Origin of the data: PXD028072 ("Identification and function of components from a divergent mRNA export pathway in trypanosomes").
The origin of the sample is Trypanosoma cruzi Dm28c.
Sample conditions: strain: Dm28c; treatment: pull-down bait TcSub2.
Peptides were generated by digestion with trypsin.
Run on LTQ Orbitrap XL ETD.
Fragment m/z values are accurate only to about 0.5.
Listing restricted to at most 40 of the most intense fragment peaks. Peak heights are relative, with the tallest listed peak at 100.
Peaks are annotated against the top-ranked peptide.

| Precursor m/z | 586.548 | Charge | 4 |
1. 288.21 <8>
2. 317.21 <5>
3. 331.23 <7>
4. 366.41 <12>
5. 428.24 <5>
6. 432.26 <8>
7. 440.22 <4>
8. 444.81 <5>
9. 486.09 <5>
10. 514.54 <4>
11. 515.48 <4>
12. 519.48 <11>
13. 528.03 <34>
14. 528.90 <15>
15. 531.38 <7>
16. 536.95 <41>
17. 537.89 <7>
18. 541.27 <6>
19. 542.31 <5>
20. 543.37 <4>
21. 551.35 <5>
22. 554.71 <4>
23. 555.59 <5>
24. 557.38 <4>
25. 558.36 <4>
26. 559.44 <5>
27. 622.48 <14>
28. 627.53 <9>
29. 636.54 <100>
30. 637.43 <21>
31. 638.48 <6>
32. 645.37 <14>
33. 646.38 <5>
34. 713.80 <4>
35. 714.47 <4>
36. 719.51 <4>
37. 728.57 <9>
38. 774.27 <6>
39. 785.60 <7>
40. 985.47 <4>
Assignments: 636.54 [b12++]; 536.95 [y10++]; 645.37 [y6]; 627.53 [b12-H2O++]; 728.57 [b14++]; 432.26 [y4]; 785.60 [b15++]; 531.38 [y5]; 317.21 [y3]; 646.38 [y6 M+1]; 444.81 [y8++]; 558.36 [b10++]
Possible peptides:
1) KEEKDIGEVSGVPSNENVDIGK: 99%
Mods: none
Matched intensity: 50%
Backbone bonds with an ion: 8 of 21
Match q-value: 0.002
Protein match: RRM domain-containing protein (TCDM_01271, V5BZ70)
Location: 219-240
Order not fixed by the main ion series: K1-S10, G11-V12, P13-S14, I20-K22